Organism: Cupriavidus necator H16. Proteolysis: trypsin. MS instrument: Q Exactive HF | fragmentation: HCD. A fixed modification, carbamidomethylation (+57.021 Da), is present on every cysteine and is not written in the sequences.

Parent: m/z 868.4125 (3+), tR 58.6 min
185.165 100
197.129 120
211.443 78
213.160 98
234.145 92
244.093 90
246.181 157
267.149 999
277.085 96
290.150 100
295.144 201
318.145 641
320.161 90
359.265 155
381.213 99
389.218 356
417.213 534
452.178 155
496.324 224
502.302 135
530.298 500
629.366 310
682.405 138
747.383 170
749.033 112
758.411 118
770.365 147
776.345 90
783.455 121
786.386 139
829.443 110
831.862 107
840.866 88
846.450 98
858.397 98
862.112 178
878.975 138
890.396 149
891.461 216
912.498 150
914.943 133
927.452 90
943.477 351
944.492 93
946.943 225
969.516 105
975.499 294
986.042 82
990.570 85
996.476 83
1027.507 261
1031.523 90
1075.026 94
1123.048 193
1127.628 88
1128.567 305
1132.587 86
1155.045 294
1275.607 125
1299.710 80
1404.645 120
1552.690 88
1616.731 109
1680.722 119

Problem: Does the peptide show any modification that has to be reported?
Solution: Affirmative: oxidation on M10 and oxidation on M12.

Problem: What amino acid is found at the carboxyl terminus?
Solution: K, lysine.

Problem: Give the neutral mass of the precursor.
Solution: Applying (m/z − 1.00728) × 3 yields 2602.216 Da.

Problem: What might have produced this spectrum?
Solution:
1. FFPGYVLVEM(ox)EM(ox)TDETWHLVK | 99%

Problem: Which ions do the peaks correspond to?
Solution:
mz,ion
267.149,a2
318.145,int PGY
417.213,int PGYV
530.298,int PGYVL
629.366,int PGYVLV
1128.567,y9
1155.045,y19(2+)
946.943,y15(2+)
496.324,y4
295.144,b2
1123.048,y19-CH4SO(2+)
246.181,y2
359.265,y3
912.498,y7
890.396,y14(2+)
770.365,y19(3+)
682.405,y5
914.943,y15-CH4SO(2+)
1275.607,y10
783.455,y6
1404.645,y11
1680.722,y13
1616.731,y13-CH4SO
831.862,y13-H2O(2+)
858.397,y14-CH4SO(2+)
320.161,int GYV
776.345,y12(2+)
840.866,y13(2+)
996.476,y16(2+)